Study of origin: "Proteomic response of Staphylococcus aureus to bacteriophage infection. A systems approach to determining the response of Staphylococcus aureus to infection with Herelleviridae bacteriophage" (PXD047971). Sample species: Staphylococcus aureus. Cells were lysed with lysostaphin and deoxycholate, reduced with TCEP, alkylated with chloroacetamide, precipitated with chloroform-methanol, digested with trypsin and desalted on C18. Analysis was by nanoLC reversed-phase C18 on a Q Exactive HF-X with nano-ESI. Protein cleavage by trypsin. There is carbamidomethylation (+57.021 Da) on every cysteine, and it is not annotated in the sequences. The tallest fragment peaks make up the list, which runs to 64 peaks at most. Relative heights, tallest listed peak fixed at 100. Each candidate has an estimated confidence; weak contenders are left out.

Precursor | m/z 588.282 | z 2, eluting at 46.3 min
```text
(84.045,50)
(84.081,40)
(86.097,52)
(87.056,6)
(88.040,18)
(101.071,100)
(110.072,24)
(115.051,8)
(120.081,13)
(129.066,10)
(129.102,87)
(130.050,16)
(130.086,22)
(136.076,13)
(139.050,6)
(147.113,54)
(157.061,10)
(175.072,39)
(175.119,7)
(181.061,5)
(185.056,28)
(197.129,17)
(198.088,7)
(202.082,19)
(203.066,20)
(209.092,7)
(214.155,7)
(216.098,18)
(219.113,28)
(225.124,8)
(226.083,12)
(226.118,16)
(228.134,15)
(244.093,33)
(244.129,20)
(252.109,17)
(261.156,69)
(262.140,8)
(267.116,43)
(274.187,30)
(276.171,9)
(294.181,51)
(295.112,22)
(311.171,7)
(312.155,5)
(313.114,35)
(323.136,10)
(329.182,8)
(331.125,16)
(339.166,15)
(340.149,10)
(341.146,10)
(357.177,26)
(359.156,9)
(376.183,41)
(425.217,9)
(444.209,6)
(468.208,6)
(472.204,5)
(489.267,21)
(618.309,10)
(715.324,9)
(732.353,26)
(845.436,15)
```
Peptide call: DSQLNEIDNK, 99%
Molecular formula: C47H78N14O21
Explained intensity: 62%
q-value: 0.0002
From protein: Serine--tRNA ligase (serS, P61083)
Position in protein: 87-96
Taxon: Staphylococcus aureus
Peak assignments:
```text
(84.045,50) "immonium E-H2O"
(84.081,40) "immonium K-NH3"
(86.097,52) "immonium L/I"
(87.056,6) "immonium N"
(88.040,18) "a1"
(101.071,100) "immonium Q"
(110.072,24) "?"
(115.051,8) "?"
(120.081,13) "?"
(129.066,10) "?"
(129.102,87) "y1-H2O"
(130.050,16) "?"
(130.086,22) "y1-NH3"
(136.076,13) "?"
(139.050,6) "?"
(147.113,54) "y1"
(157.061,10) "?"
(175.072,39) "a2"
(175.119,7) "?"
(181.061,5) "?"
(185.056,28) "b2-H2O"
(197.129,17) "?"
(198.088,7) "?"
(202.082,19) "?"
(203.066,20) "b2"
(209.092,7) "?"
(214.155,7) "?"
(216.098,18) "?"
(219.113,28) "?"
(225.124,8) "?"
(226.083,12) "?"
(226.118,16) "?"
(228.134,15) "?"
(244.093,33) "?"
(244.129,20) "y2-NH3"
(252.109,17) "?"
(261.156,69) "y2"
(262.140,8) "?"
(267.116,43) "?"
(274.187,30) "?"
(276.171,9) "?"
(294.181,51) "?"
(295.112,22) "?"
(311.171,7) "internal SQL-H2O"
(312.155,5) "?"
(313.114,35) "b3-H2O"
(323.136,10) "?"
(329.182,8) "internal SQL"
(331.125,16) "b3"
(339.166,15) "internal LNE-H2O"
(340.149,10) "?"
(341.146,10) "?"
(357.177,26) "internal LNE"
(359.156,9) "y3-NH3"
(376.183,41) "y3"
(425.217,9) "?"
(444.209,6) "b4"
(468.208,6) "?"
(472.204,5) "internal NEID"
(489.267,21) "y4"
(618.309,10) "y5"
(715.324,9) "y6-NH3"
(732.353,26) "y6"
(845.436,15) "y7"
```